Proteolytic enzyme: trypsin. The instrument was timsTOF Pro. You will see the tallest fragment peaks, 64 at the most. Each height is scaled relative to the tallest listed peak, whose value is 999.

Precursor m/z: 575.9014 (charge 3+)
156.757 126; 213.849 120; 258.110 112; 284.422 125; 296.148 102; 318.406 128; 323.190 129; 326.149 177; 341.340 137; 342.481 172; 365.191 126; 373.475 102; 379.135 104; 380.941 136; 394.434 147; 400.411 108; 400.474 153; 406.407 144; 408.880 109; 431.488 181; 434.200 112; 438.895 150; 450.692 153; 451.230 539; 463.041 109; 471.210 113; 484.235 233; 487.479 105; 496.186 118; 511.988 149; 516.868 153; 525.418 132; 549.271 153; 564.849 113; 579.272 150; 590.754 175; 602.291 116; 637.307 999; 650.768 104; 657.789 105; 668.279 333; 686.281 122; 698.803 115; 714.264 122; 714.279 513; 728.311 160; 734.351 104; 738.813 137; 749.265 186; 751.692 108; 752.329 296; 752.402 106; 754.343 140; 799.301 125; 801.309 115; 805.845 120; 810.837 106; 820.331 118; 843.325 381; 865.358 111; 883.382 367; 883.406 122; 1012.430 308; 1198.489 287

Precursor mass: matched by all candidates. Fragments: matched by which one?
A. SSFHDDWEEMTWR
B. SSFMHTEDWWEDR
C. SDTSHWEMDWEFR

It's C: SDTSHWEMDWEFR. b and y ions matched: 0 for A, 1 for B and 9 for C.

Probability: 99%
Fragment assignments: 451.230 -> y3, 637.307 -> y4, 752.329 -> y5, 883.382 -> y6, 1012.430 -> y7, 1198.489 -> y8, 668.279 -> y9^2, 714.279 -> b6, 843.325 -> b7, 434.200 -> y3-NH3, 865.358 -> y6-H2O, 590.754 -> y8-H2O^2, 810.837 -> y12-H2O^2